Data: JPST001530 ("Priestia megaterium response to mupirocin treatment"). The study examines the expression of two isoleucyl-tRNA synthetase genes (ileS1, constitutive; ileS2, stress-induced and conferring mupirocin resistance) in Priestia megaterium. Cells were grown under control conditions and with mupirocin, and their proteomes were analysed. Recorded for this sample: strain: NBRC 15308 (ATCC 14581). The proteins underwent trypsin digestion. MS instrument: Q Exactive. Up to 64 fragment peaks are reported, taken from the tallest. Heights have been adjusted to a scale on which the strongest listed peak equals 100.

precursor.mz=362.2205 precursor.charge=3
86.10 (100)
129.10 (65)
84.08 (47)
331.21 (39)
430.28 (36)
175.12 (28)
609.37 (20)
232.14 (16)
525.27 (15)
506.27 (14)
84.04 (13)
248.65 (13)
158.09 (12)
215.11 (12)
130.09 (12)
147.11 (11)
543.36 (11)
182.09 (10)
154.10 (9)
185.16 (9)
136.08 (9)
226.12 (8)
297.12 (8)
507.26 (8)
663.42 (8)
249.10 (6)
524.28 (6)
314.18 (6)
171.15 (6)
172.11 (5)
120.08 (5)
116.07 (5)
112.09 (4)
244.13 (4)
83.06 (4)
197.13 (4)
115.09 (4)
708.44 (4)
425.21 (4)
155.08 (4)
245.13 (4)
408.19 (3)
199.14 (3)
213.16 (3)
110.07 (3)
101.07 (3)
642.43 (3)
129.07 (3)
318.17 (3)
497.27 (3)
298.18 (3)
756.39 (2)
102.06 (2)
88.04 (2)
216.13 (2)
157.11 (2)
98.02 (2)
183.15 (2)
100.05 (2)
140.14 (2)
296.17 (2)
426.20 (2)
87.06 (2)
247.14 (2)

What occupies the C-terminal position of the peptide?
Residue: arginine (R).

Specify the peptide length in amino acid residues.
Number of residues: 10.

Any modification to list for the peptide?
No.

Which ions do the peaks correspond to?
m/z 86.10: imm L/I
m/z 84.08: imm K-17
m/z 331.21: y3
m/z 430.28: y4
m/z 175.12: y1
m/z 232.14: y2
m/z 525.27: b5-17
m/z 84.04: imm Q-17
m/z 158.09: y1-17
m/z 215.11: y2-17
m/z 543.36: y5
m/z 182.09: b2-18
m/z 185.16: internal-VI-28
m/z 297.12: b3-18
m/z 524.28: b5-18
m/z 314.18: y3-17
m/z 171.15: internal-VV-28
m/z 172.11: a2
m/z 112.09: imm R-17
m/z 244.13: internal-DK
m/z 425.21: b4-18
m/z 199.14: internal-VV
m/z 213.16: internal-VI
m/z 101.07: a1
m/z 642.43: y6
m/z 88.04: imm D
m/z 216.13: internal-DK-28
m/z 157.11: y1-18

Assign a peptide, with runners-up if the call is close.
QADKVIVVGR
Match probability: 0.99

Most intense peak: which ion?
mz=86.10; ion=imm L/I; description=the immonium ion of leucine or isoleucine

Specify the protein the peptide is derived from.
Glycosyl transferases group 1 family protein (BG04_3420, A0A0B6AMZ9), residues 177 to 186.

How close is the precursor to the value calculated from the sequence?
-0.3 ppm, based on a calculated m/z of 362.2206.